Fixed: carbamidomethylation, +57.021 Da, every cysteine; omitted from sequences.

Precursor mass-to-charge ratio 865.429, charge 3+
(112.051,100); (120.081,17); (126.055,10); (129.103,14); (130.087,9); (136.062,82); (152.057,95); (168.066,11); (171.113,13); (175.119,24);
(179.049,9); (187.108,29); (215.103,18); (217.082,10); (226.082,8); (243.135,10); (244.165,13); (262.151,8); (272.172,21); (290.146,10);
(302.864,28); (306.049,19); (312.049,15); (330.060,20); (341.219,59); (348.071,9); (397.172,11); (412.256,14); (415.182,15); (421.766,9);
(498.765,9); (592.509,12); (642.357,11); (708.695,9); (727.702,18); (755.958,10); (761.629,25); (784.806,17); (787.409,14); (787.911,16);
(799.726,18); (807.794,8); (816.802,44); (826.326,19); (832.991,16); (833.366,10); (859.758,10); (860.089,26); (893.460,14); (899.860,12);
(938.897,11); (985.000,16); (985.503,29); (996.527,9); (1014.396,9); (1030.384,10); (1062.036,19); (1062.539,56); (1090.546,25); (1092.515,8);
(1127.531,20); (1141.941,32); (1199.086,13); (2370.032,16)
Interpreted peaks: 341.219 y3, 985.503 y18 2+ isotope, 860.089 p-NH3 3+ isotope, 1090.546 y21 2+, 1127.531 b22 2+, 1062.036 y20 2+, 787.911 y14 2+ isotope, 985.000 y18 2+, 415.182 b4, 129.103 y1-H2O, 787.409 y14 2+, 412.256 y4, 244.165 y2, 171.113 y3 2+, 397.172 b4-H2O, 859.758 p-NH3 3+, 130.087 y1-NH3
Sequences that fit:
1) PTSEGPGPSPNPPAWVRPDNEAPPK (90%)
Molecular formula: C115H172N32O37; Intensity explained: 25%; Backbone bonds with an ion: 7 of 24; Source protein: Misshapen-like kinase 1 (MINK1, Q8N4C8); Residues: 643-667; Observed mass: 2593.265 Da; Order taken from the database: P1-E4, P6-G7, P8-N11, P12-E21, P24-K25

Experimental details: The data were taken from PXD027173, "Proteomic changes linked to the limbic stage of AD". Sample species: Homo sapiens. Recorded for this sample: material: brain tissue, entorhinal cortex; clinical group: Alzheimer's disease (Braak stage III-IV); extract: Fe(III)-IMAC phosphopeptide enrichment. Enzymatic digestion was performed using trypsin. Spectra were recorded on Q Exactive HF using HCD fragmentation.